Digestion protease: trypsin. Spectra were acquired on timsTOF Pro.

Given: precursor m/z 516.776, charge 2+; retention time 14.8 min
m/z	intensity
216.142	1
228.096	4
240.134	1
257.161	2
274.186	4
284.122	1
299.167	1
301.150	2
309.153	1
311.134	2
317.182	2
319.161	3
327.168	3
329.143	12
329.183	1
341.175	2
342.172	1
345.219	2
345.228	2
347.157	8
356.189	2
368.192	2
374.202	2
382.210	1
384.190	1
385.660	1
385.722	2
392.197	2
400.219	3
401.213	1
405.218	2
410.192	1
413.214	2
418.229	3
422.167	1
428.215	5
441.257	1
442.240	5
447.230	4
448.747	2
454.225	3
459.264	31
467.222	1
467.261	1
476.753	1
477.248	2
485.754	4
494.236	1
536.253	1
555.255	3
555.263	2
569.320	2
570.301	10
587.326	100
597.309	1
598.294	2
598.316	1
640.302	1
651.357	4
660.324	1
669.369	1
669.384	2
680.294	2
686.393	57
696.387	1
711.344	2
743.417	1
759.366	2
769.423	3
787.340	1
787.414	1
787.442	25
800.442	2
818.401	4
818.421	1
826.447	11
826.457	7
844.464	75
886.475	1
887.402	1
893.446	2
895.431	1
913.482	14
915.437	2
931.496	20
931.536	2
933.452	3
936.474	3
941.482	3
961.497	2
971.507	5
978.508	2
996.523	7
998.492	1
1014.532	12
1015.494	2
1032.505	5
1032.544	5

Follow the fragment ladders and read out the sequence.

Since the precursor at m/z 516.776 has charge 2+, its neutral mass is 1031.537 Da.

y ions, from the C-terminus, starting at water plus a proton (19.018):
y2 274.186: +255.168 = a gap consistent with R + V
y3 345.228: +71.042 = A
y4 459.264: +114.036 = N
y5 587.326: +128.062 = Q
y6 686.393: +99.067 = V
y7 787.442: +101.049 = T
y8 844.464: +57.022 = G
y9 931.496: +87.032 = S
End of the y ladder to MH+: 101.05 = T

Starting from a proton (1.007), the b series reads from the N-terminus:
b? 347.157: +346.150 = a gap of unknown composition
b? 759.366: +412.209 = a gap of unknown composition
MH+ less water exceeds the last b ion by 255.17, corresponding to a gap consistent with R + V

From these steps alone: TSGTVQNA[255.168].

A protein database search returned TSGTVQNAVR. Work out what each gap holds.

255.168 Da is VR, whose residues add up to 255.170.
Whole peptide: calculated 1031.536 Da, measured 1031.537.

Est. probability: 0.99
Assignments: {"228.10": "b(3)-H2O", "257.16": "y(2)-NH3", "274.19": "y(2)", "319.16": "a(4)", "329.14": "b(4)-H2O", "329.18": "int(TVQ)", "345.23": "y(3)", "347.16": "b(4)", "413.21": "int(VQNA)", "428.22": "b(5)-H2O", "441.26": "y(4)-H2O", "442.24": "y(4)-NH3", "459.26": "y(4)", "570.30": "y(5)-NH3", "587.33": "y(5)", "669.37": "y(6)-NH3", "686.39": "y(6)", "759.37": "b(8)", "769.42": "y(7)-H2O", "787.44": "y(7)", "826.46": "y(8)-H2O", "844.46": "y(8)", "913.48": "y(9)-H2O", "931.50": "y(9)", "1032.54": "precursor"}